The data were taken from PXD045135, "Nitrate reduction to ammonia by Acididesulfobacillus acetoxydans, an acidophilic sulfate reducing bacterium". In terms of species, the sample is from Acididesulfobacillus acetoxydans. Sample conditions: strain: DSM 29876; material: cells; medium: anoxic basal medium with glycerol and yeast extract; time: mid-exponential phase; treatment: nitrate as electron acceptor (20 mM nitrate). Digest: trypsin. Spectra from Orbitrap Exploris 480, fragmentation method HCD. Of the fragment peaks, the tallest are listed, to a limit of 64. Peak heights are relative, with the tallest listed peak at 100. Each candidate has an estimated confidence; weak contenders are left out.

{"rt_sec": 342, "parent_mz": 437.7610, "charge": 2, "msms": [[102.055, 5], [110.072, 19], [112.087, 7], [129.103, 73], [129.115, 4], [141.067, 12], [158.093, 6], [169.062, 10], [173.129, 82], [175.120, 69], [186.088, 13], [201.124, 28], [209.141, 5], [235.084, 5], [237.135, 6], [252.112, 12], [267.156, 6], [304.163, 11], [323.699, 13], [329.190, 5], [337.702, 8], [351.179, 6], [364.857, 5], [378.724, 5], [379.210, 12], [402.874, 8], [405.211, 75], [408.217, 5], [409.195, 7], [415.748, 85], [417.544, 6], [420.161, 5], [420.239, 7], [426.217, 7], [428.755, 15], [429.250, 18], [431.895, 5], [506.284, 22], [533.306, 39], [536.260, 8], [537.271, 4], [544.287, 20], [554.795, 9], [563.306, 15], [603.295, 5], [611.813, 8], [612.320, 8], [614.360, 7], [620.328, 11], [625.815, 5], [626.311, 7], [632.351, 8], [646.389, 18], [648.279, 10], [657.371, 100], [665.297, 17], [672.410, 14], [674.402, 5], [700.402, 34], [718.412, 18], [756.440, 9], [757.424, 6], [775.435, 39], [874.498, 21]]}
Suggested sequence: TVLRTER [95%]
Modifications: none | Molecular formula: C36H67N13O12 | Precursor error: +4.8 ppm | Bond coverage: 4 of 6 | Precursor neutral mass: 873.507 Da
Annotation: 102.055 is E immonium, 112.087 is R-NH3 immonium, 129.115 is R immonium, 158.093 is y1-NH3, 173.129 is a2, 175.120 is y1, 201.124 is b2, 304.163 is y2, 329.190 is y5-NH3++, 337.702 is y5++, 378.724 is y6-NH3++, 405.211 is y3, 428.755 is parent-H2O++, 429.250 is parent-NH3++, 544.287 is y4-NH3, 657.371 is y5-NH3, 672.410 is a6, 674.402 is y5, 700.402 is b6, 756.440 is y6-NH3
Probably mixed in: ANNHVEIKTER, 3+, precursor 437.57. Ions: 186.088 is b2, 533.306 is y4, 536.260 is b5, 646.389 is y5, 775.435 is y6, 874.498 is y7